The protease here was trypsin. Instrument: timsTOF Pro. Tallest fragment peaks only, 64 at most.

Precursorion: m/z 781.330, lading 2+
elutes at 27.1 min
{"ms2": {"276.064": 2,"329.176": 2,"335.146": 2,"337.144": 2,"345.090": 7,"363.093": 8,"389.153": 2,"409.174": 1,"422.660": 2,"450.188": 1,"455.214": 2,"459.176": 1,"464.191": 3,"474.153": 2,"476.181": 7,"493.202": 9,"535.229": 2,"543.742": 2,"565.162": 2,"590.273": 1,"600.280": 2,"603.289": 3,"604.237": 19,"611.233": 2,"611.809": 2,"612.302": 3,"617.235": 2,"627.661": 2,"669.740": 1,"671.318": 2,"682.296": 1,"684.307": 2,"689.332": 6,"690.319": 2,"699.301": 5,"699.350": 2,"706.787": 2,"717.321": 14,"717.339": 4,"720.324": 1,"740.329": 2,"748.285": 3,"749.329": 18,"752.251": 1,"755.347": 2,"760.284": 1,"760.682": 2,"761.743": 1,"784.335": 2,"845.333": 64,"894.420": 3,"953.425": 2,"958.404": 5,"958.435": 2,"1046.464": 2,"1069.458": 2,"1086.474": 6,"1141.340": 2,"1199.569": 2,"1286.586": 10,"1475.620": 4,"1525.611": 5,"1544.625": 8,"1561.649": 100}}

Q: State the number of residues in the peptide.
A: The peptide is 12 residues long.

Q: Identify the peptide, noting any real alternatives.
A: C[+57.0215]DSLQIPHM[+15.9949]EC[+57.0215]R [very high, 99%]

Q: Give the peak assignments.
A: 335.146 [y2]; 464.191 [y3]; 611.233 [y4]; 748.285 [y5]; 845.333 [y6]; 958.435 [y7]; 1086.474 [y8]; 543.742 [y8^2+]; 1199.569 [y9]; 600.280 [y9^2+]; 1286.586 [y10]; 276.064 [b2]; 363.093 [b3]; 476.181 [b4]; 604.237 [b5]; 717.321 [b6]; 894.420 [y7-64]; 1069.458 [y8-17]; 535.229 [y8-17^2+]; 345.090 [b3-18]; 699.301 [b6-18]; 749.329 [parent-64^2+]; 1561.649 [parent]